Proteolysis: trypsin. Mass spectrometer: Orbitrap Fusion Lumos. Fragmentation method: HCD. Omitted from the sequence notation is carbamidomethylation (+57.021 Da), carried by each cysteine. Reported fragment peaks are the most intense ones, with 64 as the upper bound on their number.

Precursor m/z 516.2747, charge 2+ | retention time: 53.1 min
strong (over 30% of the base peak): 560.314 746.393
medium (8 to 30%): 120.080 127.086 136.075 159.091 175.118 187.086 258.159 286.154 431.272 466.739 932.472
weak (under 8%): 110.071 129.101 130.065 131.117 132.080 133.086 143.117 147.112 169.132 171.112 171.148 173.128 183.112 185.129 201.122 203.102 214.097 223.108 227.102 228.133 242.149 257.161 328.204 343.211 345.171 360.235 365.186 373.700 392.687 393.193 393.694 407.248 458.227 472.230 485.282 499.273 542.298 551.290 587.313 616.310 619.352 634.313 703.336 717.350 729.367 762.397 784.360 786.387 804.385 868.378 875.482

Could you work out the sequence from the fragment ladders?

The precursor sits at m/z 516.2747 with charge 2+, so the neutral mass is 1030.535 Da.

Series: y; read from: C-terminus; start: water plus a proton (19.018):
y1 175.118: +156.100 = R
y3 360.235: +185.117 = a gap that could be G + K
y4 431.272: +71.037 = A
y5 560.314: +129.042 = E
y6 746.393: +186.079 = W
y7 932.472: +186.079 = W
Interval from the last y ion to the full peptide (MH+): 99.07 = V

b-ion ladder, read starting at the N-terminus, from a single proton (1.007):
b2 286.154: +285.147 = a gap that could be E + R, or V + W
b3 472.230: +186.076 = W

That gives VWWEA[185.117 Da]R; these steps do not settle the rest.

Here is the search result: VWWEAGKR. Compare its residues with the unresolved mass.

185.117 Da is GK, whose residues add up to 185.116.
The whole peptide comes to 1030.535 Da, against 1030.535 measured.

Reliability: very strong, 99%
Peak labels: immonium W 159.091, y1 175.118, AGK internal 257.161, a2 258.159, b2 286.154, y3-NH3 343.211, y3 360.235, y6-NH3(2+) 365.186, y6(2+) 373.700, y4 431.272, y7-NH3(2+) 458.227, y7(2+) 466.739, b3 472.230, y5-H2O 542.298, y5 560.314, y6-NH3 729.367, y6 746.393, y7 932.472